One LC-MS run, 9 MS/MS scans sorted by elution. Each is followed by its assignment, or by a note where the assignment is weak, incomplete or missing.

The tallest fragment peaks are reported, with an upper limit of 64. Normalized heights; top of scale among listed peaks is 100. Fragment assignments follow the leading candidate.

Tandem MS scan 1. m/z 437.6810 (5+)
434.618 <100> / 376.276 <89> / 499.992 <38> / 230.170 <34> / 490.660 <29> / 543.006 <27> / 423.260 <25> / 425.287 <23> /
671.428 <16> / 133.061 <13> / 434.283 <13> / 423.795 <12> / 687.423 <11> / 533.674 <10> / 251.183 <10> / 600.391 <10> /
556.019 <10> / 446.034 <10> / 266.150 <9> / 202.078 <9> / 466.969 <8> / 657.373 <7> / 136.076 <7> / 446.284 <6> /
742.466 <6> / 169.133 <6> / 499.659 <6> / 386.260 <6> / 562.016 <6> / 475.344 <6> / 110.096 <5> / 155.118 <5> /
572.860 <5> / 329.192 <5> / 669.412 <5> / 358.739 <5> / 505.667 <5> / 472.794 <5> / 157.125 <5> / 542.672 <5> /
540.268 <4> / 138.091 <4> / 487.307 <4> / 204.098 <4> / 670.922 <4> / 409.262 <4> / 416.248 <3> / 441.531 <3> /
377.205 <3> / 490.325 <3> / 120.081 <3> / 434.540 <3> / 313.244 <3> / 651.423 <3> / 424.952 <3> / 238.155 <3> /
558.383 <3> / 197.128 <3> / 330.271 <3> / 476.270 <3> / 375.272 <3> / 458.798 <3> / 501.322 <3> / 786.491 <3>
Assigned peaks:
  169.133 internal-PV-CO
  197.128 internal-PV
  230.170 whole tag
  358.739 b(2)^2
  376.276 y(1)
  423.260 b(3)^2
  434.618 b(5)^3
  466.969 b(6)^3
  472.794 b(4)^2
  475.344 y(2)
  499.992 b(7)^3
  543.006 b(8)^3
  558.383 y(3)
  651.423 b(5)^2
  669.412 y(4)-H2O
  687.423 y(4)
  786.491 y(5)
Best match: [TMT6plex]-K[TMT6plex]EEVK[TMT6plex]PVET[Dehydrated]VK[TMT6plex]
Chance of being right: 0.80
Alternative assignments: [TMT6plex]-K[TMT6plex]EEVK[TMT6plex]PVE[Dehydrated]TVK[TMT6plex] (0.10)
Too few site-determining ions to place the modification firmly.

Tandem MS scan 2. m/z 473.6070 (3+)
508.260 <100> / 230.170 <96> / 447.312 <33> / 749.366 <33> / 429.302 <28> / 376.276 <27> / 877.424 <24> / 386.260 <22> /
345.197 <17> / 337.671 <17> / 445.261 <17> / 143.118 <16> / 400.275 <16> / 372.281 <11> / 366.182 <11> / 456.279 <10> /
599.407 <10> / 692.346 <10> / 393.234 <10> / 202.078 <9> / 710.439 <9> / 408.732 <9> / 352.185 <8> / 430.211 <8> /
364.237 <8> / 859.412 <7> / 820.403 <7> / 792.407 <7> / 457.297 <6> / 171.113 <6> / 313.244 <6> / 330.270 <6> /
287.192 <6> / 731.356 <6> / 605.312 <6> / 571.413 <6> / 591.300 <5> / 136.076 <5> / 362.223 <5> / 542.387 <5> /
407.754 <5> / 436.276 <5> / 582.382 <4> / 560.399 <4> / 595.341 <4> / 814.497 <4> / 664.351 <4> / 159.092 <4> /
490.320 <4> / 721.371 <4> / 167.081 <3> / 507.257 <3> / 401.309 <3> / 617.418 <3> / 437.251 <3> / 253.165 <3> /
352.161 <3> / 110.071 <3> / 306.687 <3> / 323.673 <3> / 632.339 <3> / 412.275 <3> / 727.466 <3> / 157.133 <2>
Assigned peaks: nothing assigned
Best match: no reliable match

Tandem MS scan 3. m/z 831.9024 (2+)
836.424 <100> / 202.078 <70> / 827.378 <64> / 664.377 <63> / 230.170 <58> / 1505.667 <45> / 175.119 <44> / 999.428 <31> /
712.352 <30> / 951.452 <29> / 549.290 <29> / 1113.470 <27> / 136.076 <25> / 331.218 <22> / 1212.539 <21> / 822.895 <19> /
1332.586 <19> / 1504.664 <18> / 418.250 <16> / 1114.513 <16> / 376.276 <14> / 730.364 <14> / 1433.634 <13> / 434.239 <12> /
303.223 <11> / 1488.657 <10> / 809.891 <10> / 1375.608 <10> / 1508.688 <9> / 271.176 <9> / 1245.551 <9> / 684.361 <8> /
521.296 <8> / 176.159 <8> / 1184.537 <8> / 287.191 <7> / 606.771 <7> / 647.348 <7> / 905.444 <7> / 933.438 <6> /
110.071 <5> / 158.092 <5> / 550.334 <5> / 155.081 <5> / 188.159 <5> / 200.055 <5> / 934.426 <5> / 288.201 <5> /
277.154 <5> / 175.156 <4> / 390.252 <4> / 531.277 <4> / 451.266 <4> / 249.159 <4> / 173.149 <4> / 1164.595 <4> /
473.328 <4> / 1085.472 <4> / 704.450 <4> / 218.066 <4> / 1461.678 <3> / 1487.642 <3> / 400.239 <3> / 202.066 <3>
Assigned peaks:
  136.076 imm(Y)
  158.092 y(1)-NH3
  175.119 y(1)
  230.170 whole tag
  249.159 internal-YL-CO
  271.176 y(2)-NH3
  277.154 internal-YL
  288.201 y(2)
  303.223 a(1)
  331.218 b(1)
  390.252 a(2)
  400.239 b(2)-H2O
  418.250 b(2)
  434.239 y(3)-NH3
  451.266 y(3)
  521.296 a(3)
  531.277 b(3)-H2O
  549.290 b(3)
  550.334 y(4)
  647.348 y(5)-NH3
  664.377 y(5)
  684.361 a(4)
  712.352 b(4)
  822.895 precursor-H2O^2
  827.378 b(5)
  836.424 y(7)
  933.438 y(8)-H2O
  934.426 y(8)-NH3
  951.452 y(8)
  999.428 b(7)
  1085.472 a(8)
  1113.470 b(8)
  1114.513 y(9)
  1184.537 a(9)
  1212.539 b(9)
  1245.551 y(10)
  1332.586 y(11)
  1375.608 b(10)
Best match: [TMT6plex]-TSMYN[Deamidated]GDNVYLR
Chance of being right: 0.99

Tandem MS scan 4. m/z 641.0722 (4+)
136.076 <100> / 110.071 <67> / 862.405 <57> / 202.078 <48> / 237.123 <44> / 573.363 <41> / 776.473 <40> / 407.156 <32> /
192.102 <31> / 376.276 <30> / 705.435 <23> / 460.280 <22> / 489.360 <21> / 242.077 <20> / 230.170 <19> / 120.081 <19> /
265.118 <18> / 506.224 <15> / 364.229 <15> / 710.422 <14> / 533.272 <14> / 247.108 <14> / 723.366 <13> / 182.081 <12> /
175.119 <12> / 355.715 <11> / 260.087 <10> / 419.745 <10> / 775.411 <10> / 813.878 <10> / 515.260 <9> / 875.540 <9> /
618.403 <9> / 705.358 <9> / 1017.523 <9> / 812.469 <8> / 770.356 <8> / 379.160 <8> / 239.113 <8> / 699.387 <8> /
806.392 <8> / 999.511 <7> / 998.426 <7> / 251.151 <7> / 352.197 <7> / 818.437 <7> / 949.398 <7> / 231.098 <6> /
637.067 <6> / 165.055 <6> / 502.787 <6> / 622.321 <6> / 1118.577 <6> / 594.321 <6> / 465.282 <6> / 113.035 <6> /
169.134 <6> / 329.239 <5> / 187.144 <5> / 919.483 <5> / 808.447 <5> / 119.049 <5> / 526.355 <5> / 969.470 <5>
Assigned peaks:
  110.071 imm(H)
  175.119 y(1)
  230.170 whole tag
  329.239 b(1)
  355.715 b(4)^2
  419.745 b(5)^2
  460.280 b(2)
  573.363 b(3)
  710.422 b(4)
  770.356 y(15)^2
  775.411 y(6)
  813.878 y(16)^2
  862.405 y(17)^2
Best match: [TMT6plex]-VMIHQPSGGAQGVASDMEINLR plus a sodium ion in place of a proton (+21.982 Da), site not determined
Chance of being right: 0.40
Alternative assignments: something else (0.60)

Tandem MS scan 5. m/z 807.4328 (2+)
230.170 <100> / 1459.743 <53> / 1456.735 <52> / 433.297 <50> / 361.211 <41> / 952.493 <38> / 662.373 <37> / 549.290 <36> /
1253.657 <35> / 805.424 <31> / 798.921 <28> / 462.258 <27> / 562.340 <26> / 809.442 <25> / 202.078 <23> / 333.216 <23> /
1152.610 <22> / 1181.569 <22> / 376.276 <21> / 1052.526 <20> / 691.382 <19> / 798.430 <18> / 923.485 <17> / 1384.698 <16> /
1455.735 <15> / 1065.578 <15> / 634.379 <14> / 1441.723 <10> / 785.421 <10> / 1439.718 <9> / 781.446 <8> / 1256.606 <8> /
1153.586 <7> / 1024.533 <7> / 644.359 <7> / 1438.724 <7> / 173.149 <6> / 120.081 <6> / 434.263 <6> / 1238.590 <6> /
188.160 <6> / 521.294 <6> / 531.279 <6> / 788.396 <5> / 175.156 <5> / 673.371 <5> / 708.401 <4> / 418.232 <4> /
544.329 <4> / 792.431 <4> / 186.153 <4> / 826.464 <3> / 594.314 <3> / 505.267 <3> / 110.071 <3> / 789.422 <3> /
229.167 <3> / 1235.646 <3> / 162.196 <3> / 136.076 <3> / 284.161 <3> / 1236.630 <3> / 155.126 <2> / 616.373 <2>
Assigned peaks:
  120.081 imm(F)
  230.170 whole tag
  333.216 a(1)
  361.211 b(1)
  376.276 y(1)
  433.297 y(2)
  434.263 a(2)
  462.258 b(2)
  521.294 a(3)
  531.279 b(3)-H2O
  544.329 y(3)-H2O
  549.290 b(3)
  562.340 y(3)
  634.379 a(4)
  644.359 b(4)-H2O
  662.373 b(4)
  673.371 y(4)-H2O
  691.382 y(4)
  781.446 a(5)
  788.396 y(5)-NH3
  798.430 precursor-H2O^2
  798.921 precursor-NH3^2
  805.424 y(5)
  809.442 b(5)
  923.485 b(6)
  952.493 y(6)
  1024.533 a(7)
  1052.526 b(7)
  1065.578 y(7)
  1152.610 y(8)
  1181.569 b(8)
  1235.646 y(9)-H2O
  1236.630 y(9)-NH3
  1238.590 b(9)
  1253.657 y(9)
Best match: [TMT6plex]-MTSLFNEEGK[TMT6plex]
Chance of being right: 0.99

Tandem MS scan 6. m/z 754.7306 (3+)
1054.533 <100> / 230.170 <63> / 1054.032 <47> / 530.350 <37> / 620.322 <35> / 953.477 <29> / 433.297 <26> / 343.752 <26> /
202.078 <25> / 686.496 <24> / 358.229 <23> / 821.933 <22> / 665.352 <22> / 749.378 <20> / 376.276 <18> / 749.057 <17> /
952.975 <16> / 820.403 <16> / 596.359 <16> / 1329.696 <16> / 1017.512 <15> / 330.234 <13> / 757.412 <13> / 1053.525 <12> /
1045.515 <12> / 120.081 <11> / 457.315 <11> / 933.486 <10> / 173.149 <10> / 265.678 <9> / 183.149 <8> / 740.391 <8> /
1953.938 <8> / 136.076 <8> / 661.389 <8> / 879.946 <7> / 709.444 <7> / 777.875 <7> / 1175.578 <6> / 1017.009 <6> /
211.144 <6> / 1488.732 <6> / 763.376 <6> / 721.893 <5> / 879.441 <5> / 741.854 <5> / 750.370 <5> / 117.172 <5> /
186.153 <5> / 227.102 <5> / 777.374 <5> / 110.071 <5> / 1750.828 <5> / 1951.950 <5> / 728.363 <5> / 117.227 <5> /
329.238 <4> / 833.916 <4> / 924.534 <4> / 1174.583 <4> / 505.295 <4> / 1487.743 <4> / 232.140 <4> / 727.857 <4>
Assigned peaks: nothing assigned
Best match: unknown

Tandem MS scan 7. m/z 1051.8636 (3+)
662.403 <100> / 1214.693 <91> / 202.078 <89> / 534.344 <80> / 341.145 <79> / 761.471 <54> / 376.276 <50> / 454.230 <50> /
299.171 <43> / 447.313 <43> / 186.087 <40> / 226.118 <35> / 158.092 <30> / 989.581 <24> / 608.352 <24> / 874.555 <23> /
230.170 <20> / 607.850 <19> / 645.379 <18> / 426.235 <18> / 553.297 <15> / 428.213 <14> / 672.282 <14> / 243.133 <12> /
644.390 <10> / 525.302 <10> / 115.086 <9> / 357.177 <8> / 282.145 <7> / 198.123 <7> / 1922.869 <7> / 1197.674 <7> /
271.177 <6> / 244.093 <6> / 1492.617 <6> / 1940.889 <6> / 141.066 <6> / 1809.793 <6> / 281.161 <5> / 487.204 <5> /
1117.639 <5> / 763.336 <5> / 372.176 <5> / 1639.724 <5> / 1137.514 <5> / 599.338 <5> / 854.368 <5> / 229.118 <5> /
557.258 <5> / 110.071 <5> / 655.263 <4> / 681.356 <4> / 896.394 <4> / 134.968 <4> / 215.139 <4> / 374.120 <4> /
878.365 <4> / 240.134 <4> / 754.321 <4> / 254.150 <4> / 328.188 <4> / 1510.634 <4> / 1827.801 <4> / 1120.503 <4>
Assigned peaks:
  110.071 imm(H)
  158.092 a(2)
  186.087 b(2)
  198.123 internal-PQ-CO
  215.139 internal-TL
  226.118 internal-PQ
  229.118 internal-DI
  230.170 whole tag
  243.133 internal-LE
  244.093 internal-QD
  271.177 a(3)
  281.161 b(3)-H2O
  282.145 b(3)-NH3
  299.171 b(3)
  328.188 internal-DLV
  341.145 internal-PQD
  357.177 internal-DIQ
  372.176 internal-LEE
  374.120 internal-EED
  376.276 y(1)
  428.213 b(4)
  447.313 y(2)
  454.230 internal-IPQD
  487.204 internal-LEED
  534.344 y(3)
  553.297 internal-PQDLV
  557.258 b(5)
  599.338 y(9)-NH3^2
  607.850 y(9)^2
  608.352 y(9)^2+i
  644.390 y(4)-H2O
  645.379 y(4)-NH3
  655.263 b(6)-NH3
  662.403 y(4)
  672.282 b(6)
  681.356 internal-PQDLVQ
  754.321 b(14)-H2O^2
  761.471 y(5)
  854.368 b(16)-H2O^2
  874.555 y(6)
  896.394 b(8)-NH3
  989.581 y(7)
  1117.639 y(8)
  1197.674 y(9)-NH3
  1214.693 y(9)
  1922.869 b(18)-NH3
Best match: NALEEDIQDGDHSTLSTIPQDLVQSAK[TMT6plex]
Chance of being right: 0.99

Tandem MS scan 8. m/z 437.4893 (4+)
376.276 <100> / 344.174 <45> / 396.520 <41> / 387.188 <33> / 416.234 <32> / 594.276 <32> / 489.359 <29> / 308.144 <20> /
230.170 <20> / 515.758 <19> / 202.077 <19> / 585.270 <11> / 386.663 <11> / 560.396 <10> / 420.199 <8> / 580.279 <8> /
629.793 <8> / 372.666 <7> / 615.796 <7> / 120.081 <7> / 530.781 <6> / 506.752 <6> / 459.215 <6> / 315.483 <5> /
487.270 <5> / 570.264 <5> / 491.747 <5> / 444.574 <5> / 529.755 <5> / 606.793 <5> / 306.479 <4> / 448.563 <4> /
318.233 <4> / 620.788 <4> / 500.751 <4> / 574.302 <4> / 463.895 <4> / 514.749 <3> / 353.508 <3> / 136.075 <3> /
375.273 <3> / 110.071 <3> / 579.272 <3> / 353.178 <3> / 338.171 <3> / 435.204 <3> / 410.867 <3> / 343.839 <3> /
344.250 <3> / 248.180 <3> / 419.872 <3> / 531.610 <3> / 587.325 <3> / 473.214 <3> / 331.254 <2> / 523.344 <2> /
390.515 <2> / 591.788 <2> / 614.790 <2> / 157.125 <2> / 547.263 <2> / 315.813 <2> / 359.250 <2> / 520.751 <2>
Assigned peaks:
  136.075 imm(Y)
  230.170 whole tag
  359.250 y(1)-NH3
  376.276 y(1)
  387.188 internal-DASL
  416.234 b(2)
  487.270 b(3)
  489.359 y(2)
  530.781 y(7)^2
  560.396 y(3)
  574.302 b(4)
  587.325 y(8)^2
Best match: [TMT6plex]-ADASLGYIEALK[TMT6plex] plus a calcium ion in place of two protons (+37.947 Da), site not determined
Chance of being right: 0.90

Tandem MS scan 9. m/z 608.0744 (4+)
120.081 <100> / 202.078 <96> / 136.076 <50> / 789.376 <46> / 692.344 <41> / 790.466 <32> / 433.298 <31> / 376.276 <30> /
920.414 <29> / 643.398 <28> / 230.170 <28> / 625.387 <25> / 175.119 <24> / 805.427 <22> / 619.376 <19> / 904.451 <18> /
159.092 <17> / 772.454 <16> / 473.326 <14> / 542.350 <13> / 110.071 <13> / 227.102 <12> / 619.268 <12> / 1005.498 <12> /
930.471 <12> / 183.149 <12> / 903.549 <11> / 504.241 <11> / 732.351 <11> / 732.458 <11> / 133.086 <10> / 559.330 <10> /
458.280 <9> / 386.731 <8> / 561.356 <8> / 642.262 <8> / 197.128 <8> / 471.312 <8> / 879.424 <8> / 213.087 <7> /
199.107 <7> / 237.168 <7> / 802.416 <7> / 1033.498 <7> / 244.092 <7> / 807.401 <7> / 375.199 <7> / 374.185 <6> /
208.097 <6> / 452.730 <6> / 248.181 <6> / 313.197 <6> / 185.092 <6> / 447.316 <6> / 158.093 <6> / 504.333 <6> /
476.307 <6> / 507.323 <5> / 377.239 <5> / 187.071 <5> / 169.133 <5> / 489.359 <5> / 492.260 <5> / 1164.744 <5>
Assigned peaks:
  120.081 imm(F)
  136.076 imm(Y)
  159.092 imm(W)
  230.170 whole tag
  376.276 y(1)
  433.298 y(2)
  458.280 b(2)
  559.330 b(3)
  619.376 y(3)
  732.458 y(4)
  802.416 b(5)
  805.427 y(11)-H2O^2
  930.471 b(6)
Best match: [TMT6plex]-DLTQDQYFN[Deamidated]TLQLWGK[TMT6plex]
Chance of being right: 0.70
Alternative assignments: [TMT6plex]-DLTQDQYFNTLQ[Deamidated]LWGK[TMT6plex] (0.15)

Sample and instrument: Material from Chryseobacterium sp. P567 was analysed. Cleavage enzyme: trypsin. Fragmentation was carried out by HCD, with Orbitrap Exploris 480 as the instrument.